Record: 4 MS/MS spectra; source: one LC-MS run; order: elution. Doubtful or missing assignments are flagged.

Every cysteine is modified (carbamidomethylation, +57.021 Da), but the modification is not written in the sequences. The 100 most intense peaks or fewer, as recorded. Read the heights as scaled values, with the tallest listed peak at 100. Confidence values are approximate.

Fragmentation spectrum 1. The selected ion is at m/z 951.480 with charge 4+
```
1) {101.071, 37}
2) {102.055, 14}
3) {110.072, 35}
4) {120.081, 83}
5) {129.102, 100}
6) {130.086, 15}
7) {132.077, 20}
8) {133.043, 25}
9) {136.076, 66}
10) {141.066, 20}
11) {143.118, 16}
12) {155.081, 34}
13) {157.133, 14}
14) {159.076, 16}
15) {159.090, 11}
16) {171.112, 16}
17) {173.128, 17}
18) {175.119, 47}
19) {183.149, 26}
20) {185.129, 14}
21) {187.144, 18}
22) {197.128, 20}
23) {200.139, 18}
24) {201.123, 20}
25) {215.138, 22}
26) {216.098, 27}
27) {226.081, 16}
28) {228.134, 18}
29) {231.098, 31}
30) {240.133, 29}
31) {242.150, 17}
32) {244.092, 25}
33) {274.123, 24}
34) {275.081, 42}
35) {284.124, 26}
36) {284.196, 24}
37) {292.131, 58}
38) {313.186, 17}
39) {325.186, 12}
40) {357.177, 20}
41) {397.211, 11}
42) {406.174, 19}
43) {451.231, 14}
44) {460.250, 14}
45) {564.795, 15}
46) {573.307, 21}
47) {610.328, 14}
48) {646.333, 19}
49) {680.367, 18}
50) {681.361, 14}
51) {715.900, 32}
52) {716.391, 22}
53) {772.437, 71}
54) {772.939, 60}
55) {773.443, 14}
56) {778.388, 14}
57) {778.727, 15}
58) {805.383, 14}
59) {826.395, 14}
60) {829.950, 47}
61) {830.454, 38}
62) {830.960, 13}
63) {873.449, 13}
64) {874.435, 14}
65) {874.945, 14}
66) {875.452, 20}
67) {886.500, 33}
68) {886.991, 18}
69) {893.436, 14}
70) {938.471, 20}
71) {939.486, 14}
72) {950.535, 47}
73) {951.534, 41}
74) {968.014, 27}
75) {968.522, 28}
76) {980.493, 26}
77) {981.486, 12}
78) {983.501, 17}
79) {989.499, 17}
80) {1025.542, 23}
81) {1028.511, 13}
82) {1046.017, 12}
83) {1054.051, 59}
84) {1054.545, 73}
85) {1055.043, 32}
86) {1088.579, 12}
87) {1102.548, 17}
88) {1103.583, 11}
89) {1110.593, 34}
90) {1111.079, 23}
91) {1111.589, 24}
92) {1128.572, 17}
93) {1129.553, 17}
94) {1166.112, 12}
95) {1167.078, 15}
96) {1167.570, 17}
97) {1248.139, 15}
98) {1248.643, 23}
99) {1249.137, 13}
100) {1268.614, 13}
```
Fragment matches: y(1) +R 175.12, y(6) 610.33, y(7) +A 681.36, y(11)^2+ 573.31, y(13)^2+ +IT 680.37, y(14)^2+ +A 715.90, y(15)^2+ +I 772.44, y(16)^2+ +D 829.95, y(17)^2+ +L 886.50, y(18)^2+ +Y 968.01, y(19)^2+ +D 1025.54, y(20)^2+ +G 1054.05, y(21)^2+ +I 1110.59, y(23)^2+ +FQ 1248.14, y(27)^3+ 989.50, b(2) +GT 159.08, y(11)-NH3 1128.57, y(11)-NH3^2+ 564.80, y(22)-NH3^2+ 1166.11, b(2)-H2O 141.07, imm Q 101.07, imm F 120.08, imm Y 136.08, y(15)^2+ 13C 772.94, y(15)^2+ 13C2 773.44, y(16)^2+ 13C 830.45, y(16)^2+ 13C2 830.96, y(18)^2+ 13C 968.52, y(20)^2+ 13C 1054.55, y(20)^2+ 13C2 1055.04, y(23)^2+ 13C 1248.64, y(23)^2+ 13C2 1249.14
Putative peptide: GTDDSM[+15.9949]TLQSQKFQIGDYLDIAITPPNRAPPPSGR
Confidence: 0.90
Also possible: none in contention
Share of listed intensity explained: 42%
Protein: Histone deacetylase complex subunit SAP18 (SAP18, O00422)
Taxon: Homo sapiens

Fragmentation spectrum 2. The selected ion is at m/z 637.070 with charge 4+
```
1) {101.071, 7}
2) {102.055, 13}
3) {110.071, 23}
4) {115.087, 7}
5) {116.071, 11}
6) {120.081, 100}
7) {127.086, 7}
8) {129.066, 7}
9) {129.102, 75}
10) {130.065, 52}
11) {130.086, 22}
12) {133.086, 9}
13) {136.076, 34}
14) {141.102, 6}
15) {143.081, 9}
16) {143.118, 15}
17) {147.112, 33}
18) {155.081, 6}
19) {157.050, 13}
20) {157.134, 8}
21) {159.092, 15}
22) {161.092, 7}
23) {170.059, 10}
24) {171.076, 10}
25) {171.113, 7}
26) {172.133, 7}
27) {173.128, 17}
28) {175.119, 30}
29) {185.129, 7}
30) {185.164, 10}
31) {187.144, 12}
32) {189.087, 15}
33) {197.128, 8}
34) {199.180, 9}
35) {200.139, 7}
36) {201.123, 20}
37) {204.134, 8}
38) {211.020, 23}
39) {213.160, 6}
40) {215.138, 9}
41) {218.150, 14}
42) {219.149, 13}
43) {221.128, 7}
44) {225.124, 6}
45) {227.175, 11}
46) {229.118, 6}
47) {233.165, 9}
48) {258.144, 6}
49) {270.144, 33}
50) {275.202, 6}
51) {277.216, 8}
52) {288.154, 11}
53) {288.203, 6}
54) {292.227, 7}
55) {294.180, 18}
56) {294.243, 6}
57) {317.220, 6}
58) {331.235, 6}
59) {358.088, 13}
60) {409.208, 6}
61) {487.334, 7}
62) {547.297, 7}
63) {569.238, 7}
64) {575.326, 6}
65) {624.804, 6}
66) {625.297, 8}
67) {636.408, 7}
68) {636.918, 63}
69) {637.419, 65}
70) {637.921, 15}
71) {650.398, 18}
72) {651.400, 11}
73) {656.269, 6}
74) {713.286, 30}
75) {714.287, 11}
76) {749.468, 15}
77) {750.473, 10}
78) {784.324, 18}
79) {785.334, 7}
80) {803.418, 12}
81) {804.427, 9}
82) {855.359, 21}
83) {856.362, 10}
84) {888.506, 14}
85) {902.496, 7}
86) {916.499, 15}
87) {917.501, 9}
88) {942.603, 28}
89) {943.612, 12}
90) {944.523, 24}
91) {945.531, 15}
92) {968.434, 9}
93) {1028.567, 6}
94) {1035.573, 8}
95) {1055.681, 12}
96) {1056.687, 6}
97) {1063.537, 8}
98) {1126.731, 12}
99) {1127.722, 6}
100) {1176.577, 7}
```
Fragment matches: y(1) +K 147.11, y(2) +F 294.18, y(3) +D 409.21, y(4) +C 569.24, y(5) +S 656.27, y(6) +G 713.29, y(7) +A 784.32, y(8) +A 855.36, y(9) +L 968.43, b(2) +ST 189.09, b(3) +V 288.15, b(17)^2+ 916.50, y(1)-H2O 129.10, y(1)-NH3 130.09, b(2)-H2O 171.08, b(3)-H2O 270.14, a(2) 161.09, imm H 110.07, imm F 120.08, imm W 159.09, y(6) 13C 714.29, y(7) 13C 785.33, y(8) 13C 856.36
Putative peptide: STVLSLDWHPNNVLLAAGSCDFK as its M+1 isotope
Confidence: 0.85
Also possible: anything else (prob. 0.15)
Share of listed intensity explained: 35%

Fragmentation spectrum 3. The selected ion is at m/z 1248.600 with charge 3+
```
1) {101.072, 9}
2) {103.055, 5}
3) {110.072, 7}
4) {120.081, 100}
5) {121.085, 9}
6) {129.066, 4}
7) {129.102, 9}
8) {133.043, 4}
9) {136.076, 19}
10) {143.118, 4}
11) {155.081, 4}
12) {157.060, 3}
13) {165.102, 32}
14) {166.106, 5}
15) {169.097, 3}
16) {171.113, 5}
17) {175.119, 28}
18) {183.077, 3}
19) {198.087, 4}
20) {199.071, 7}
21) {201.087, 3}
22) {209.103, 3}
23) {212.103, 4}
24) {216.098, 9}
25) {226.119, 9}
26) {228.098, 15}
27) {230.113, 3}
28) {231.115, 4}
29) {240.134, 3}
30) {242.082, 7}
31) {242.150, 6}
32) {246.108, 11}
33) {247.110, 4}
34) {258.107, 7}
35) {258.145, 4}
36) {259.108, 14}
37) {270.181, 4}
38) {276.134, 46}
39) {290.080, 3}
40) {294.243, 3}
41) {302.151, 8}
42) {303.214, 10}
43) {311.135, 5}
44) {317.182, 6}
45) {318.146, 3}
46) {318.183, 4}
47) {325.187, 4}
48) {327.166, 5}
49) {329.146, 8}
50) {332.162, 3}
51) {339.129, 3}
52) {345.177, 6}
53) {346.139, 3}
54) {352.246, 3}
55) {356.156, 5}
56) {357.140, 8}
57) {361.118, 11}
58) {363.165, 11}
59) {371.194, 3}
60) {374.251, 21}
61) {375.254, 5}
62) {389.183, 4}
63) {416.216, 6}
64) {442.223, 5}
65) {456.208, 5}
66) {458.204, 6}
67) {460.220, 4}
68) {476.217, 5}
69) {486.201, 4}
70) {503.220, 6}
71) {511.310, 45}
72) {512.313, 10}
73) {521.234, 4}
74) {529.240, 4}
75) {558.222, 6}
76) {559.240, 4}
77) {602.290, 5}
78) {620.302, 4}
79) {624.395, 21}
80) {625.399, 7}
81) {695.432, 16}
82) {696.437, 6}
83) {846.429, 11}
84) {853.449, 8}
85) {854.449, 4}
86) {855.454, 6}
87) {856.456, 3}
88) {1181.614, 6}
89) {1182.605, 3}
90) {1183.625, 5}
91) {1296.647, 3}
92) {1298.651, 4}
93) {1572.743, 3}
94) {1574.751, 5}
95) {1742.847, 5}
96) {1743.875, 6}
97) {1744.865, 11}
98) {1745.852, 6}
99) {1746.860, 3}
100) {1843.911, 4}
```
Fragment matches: y(1) +R 175.12, y(2) +K 303.21, y(3) +A 374.25, y(4) +H 511.31, y(5) +I 624.40, y(6) +A 695.43, y(7) +C 855.45, y(10) +TNL 1183.63, y(11) +D 1298.65, y(13) +FE 1574.75, y(15) +GL 1744.87, y(16) +V 1843.91, b(2) +FQ 276.13, b(3) +S 363.17, b(5) +SA 521.23, b(6) +V 620.30, b(2)-NH3 259.11, b(3)-NH3 346.14, b(5)-H2O 503.22, b(6)-H2O 602.29, internal AV-CO 143.12, internal AV 171.11, internal EA-H2O 183.08, internal QS-H2O 198.09, internal EA 201.09, internal HA 209.10, internal QS 216.10, internal SSA-H2O 228.10, internal VM 231.12, internal SAV-H2O 240.13, internal SSA 246.11, internal SAV 258.15, internal LVG 270.18, internal CE 290.08, internal AVM 302.15, internal GLF 318.18, internal SSAV 345.18, internal EAC 361.12, internal SAVM 389.18, imm Q 101.07, imm H 110.07, imm F 120.08, imm C(cam) 133.04, imm Y 136.08, imm F 13C 121.09, internal SSA 13C 247.11, y(3) 13C 375.25, y(4) 13C 512.31, y(5) 13C 625.40, y(6) 13C 696.44, y(7) 13C 856.46
Putative peptide: FQSSAVMALQ[+0.9840]EACEAYLVGLFEDTNLCAIHAKR
Confidence: 0.60
Also possible: FQSSAVMALQEACEAYLVGLFEDTNLCAIHAKR as its M+1 isotope (prob. 0.35)
Protein: Histone H3.1 (H3C1, P68431)
Taxon: Homo sapiens

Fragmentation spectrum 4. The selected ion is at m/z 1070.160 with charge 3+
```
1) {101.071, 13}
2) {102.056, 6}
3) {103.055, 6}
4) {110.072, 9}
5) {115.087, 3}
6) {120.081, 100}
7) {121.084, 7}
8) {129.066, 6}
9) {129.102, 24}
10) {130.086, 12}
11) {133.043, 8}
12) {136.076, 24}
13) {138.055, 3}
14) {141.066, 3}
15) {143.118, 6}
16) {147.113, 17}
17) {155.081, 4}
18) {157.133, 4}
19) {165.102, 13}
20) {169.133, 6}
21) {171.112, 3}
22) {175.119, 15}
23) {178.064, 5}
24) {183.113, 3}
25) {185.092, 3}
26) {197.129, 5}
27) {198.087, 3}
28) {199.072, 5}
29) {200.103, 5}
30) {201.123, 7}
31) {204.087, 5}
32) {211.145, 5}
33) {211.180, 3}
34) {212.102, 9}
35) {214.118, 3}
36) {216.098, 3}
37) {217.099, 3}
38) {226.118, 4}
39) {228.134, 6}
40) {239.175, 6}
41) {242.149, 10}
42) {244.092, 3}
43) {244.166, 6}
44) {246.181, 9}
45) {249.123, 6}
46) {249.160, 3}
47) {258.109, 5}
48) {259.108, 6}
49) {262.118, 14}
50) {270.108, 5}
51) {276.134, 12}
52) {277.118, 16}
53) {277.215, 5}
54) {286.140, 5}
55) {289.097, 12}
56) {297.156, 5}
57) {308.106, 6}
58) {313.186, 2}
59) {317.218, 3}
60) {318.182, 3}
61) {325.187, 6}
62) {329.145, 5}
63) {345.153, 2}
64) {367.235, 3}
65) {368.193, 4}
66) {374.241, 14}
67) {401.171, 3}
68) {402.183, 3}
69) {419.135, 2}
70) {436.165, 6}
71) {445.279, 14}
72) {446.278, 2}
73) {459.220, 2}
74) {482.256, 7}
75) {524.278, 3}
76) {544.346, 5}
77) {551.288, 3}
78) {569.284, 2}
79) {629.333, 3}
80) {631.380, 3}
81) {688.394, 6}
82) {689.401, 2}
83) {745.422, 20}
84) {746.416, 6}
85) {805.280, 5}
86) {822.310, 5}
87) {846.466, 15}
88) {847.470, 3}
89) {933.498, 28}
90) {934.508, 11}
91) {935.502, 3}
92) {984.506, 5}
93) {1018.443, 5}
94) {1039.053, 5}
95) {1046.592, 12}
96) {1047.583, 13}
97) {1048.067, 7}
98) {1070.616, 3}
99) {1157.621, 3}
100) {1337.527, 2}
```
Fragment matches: y(1) +K 147.11, y(2) +V 246.18, y(3) +A 317.22, y(4) +G 374.24, y(5) +A 445.28, y(6) +V 544.35, y(7) +S 631.38, y(8) +G 688.39, y(9) +G 745.42, y(10) +T 846.47, y(11) +S 933.50, y(12) +L 1046.59, b(2) +FN 262.12, b(7) 822.31, b(9) +PV 1018.44, b(12) +FDG 1337.53, y(1)-H2O 129.10, y(1)-NH3 130.09, y(13)-NH3 1157.62, b(7)-NH3 805.28, internal TGG-H2O 198.09, internal AGA 200.10, internal TGG 216.10, internal VAG 228.13, internal VGE 286.14, internal GLF 318.18, internal CQL 402.18, internal FCQ 436.17, internal PVFDGL 629.33, imm Q 101.07, imm E 102.06, imm F 120.08, imm C(cam) 133.04, imm F 13C 121.08, y(8) 13C 689.40, y(10) 13C 847.47, y(11) 13C 934.51
Putative peptide: FNVGEDCPVFDGLFEFCQLSTGGSVAGAVK as its M+1 isotope
Confidence: 0.50
Also possible: FNVGEDCPVFDGLFEFCQ[+0.9840]LSTGGSVAGAVK (prob. 0.35)
Protein: Histone deacetylase 2 (HDAC2, Q92769)
Taxon: Homo sapiens

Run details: Organism(s): Homo sapiens. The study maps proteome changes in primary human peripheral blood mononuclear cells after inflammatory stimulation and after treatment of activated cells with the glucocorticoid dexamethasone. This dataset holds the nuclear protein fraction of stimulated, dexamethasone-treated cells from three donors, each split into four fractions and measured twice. Conditions of this sample: material: peripheral blood mononuclear cells; treatment: inflammatory stimulation plus dexamethasone; extract: nuclear proteins; method: Q Exactive LC-MS/MS. Peptides were produced with trypsin as the protease. Fragmentation by HCD.